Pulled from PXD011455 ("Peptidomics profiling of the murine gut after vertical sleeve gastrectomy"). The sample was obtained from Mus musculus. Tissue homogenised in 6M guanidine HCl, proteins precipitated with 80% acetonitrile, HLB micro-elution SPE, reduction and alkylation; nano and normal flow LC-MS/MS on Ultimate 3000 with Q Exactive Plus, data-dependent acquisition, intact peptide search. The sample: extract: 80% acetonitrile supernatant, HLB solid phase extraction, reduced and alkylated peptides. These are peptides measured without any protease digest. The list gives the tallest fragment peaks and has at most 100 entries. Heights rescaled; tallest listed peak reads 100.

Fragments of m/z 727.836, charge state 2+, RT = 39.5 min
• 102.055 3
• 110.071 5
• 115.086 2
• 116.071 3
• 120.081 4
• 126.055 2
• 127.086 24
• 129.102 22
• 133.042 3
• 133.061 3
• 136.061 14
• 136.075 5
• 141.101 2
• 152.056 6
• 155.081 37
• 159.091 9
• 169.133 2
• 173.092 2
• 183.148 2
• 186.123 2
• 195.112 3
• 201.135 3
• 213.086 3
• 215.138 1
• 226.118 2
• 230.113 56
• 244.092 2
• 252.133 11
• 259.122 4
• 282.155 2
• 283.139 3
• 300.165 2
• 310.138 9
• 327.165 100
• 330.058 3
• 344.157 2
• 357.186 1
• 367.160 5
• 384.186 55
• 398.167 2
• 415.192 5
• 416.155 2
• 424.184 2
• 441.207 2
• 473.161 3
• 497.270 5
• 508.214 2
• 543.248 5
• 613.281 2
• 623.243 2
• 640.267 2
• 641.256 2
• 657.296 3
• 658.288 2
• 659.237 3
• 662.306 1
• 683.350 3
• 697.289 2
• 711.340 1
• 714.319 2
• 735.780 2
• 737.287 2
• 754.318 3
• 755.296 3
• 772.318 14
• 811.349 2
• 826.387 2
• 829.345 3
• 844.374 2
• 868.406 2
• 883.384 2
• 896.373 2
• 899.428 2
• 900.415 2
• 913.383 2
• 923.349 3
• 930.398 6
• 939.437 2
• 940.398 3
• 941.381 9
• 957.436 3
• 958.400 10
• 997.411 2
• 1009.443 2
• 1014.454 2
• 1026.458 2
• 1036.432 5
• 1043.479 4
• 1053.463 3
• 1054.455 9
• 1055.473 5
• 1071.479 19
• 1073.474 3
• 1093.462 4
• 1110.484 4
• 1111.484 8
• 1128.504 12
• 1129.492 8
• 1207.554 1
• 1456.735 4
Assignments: 127.086 [internal-GP-CO], 133.061 [y1], 155.081 [internal-GP], 159.091 [imm W], 186.123 [internal-GK], 195.112 [internal-PP], 213.086 [y2-NH3], 230.113 [y2], 244.092 [internal-DQ], 252.133 [internal-GPP], 282.155 [b3-H2O], 283.139 [b3-NH3], 300.165 [b3], 310.138 [y3-NH3], 327.165 [y3], 367.160 [y4-NH3], 384.186 [y4], 398.167 [b4-NH3], 415.192 [b4], 416.155 [internal-NDW], 473.161 [internal-DQND], 497.270 [y5], 543.248 [b5], 613.281 [b11^2], 640.267 [b6-NH3], 657.296 [b6], 662.306 [y12-NH3^2], 683.350 [y6], 755.296 [b7-NH3], 772.318 [b7], 930.398 [a8], 958.400 [b8], 1053.463 [b9-H2O], 1054.455 [b9-NH3], 1071.479 [b9], 1110.484 [b10-H2O], 1111.484 [b10-NH3], 1128.504 [b10], 1207.554 [b11-H2O]
Interpretation: NGKDQNDWIGPPN 0.99
Modifications: none; Elemental formula: C62H91N19O22; Calculated mass: 1453.6586 Da; Explained intensity: 70%; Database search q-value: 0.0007; Neutral mass: 1453.657 Da